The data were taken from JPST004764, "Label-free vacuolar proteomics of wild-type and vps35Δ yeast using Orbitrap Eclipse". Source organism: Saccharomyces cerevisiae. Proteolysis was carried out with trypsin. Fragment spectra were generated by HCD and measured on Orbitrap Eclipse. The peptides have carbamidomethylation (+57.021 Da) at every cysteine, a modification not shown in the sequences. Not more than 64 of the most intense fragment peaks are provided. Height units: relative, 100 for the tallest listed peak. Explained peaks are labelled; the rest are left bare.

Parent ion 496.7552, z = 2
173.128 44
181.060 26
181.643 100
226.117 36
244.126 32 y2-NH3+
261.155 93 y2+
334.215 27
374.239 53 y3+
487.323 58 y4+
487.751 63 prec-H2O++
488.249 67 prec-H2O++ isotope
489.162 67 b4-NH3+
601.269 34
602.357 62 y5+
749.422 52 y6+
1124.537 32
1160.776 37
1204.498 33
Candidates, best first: {"QDFDLLNK": 0.99}
Modifications: none; Monoisotopic mass: 991.4975 Da; Error: -1.6 ppm; Backbone bonds with an ion: 5 of 7; Measured neutral mass: 991.496 Da; Stretches of unproven order: Q1-D2, N7-K8